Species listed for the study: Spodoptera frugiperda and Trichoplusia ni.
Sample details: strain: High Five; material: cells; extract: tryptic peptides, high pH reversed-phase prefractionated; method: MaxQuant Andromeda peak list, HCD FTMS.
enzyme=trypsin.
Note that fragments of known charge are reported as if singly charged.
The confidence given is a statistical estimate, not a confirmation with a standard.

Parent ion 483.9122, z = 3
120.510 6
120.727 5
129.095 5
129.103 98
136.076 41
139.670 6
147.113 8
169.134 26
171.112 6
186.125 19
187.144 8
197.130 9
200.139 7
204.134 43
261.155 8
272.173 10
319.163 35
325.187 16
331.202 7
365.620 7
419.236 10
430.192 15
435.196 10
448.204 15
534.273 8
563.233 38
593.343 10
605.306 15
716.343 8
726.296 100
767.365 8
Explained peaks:
129.103,y1-H2O
136.076,immonium Y
147.113,y1
169.134,int. PV-CO
186.125,b2
197.130,int. PV
204.134,y2
319.163,y3
325.187,int. PVQ
430.192,y4-H2O
448.204,y4
563.233,y5
593.343,b6-H2O
726.296,y6
Leading candidate: GKPVQTLYDEN[Deamidated]GK, confident
Modifications: deamidation on N11
Chemical formula: C63H100N16O23
Calculated monoisotopic mass: 1448.7147 Da
Matched intensity: 78%
Bonds covered: 7 of 12
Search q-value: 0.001
Observed mass: 1448.715 Da